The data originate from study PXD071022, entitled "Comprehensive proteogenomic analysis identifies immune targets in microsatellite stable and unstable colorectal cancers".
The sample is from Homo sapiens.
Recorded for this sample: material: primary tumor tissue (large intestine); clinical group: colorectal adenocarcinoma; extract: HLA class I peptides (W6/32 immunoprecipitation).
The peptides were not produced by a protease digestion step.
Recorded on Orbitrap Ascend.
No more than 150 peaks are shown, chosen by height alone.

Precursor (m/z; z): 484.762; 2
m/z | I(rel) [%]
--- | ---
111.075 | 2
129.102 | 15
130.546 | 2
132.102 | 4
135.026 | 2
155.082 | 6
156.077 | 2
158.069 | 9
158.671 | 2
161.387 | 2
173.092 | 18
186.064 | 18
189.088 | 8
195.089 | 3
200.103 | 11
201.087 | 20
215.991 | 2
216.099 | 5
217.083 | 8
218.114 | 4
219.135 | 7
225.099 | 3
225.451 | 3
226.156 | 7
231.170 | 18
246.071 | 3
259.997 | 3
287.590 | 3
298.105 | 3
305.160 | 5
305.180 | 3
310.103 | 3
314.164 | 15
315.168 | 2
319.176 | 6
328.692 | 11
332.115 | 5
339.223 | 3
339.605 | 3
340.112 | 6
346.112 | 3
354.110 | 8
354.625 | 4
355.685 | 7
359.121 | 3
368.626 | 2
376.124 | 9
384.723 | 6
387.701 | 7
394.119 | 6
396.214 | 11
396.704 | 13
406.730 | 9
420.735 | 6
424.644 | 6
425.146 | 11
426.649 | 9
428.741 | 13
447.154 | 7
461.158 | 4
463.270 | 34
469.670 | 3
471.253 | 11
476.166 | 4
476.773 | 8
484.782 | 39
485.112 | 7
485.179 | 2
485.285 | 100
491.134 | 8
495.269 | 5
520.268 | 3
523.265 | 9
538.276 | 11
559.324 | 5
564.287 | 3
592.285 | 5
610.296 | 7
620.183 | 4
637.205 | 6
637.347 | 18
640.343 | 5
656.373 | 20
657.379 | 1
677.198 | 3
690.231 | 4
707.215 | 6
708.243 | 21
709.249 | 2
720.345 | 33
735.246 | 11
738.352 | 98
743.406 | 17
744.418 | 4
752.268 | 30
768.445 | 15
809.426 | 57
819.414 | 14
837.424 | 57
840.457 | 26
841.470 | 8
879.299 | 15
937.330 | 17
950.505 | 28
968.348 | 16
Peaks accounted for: 738.352: b(7), 809.426: a(8), 837.424: b(8), 720.345: b(7)-H2O, 201.087: b(2), 231.170: y(2), 173.092: a(2), 768.445: y(7), 819.414: b(8)-H2O, 523.265: b(5), 610.296: b(6), 384.723: y(7)²⁺, 592.285: b(6)-H2O, 640.343: y(6), 495.269: a(5), 132.102: y(1), 315.168: int. EKG
Interpretation: AEKGHSQVL, probability 99%
Elemental formula: C41H69N13O14
Share of listed intensity explained: 31%
Bond coverage: 6 of 8
Protein match: NF-kappa-B inhibitor zeta (NFKBIZ, Q9BYH8)
Protein positions: 521-529
Organism: Homo sapiens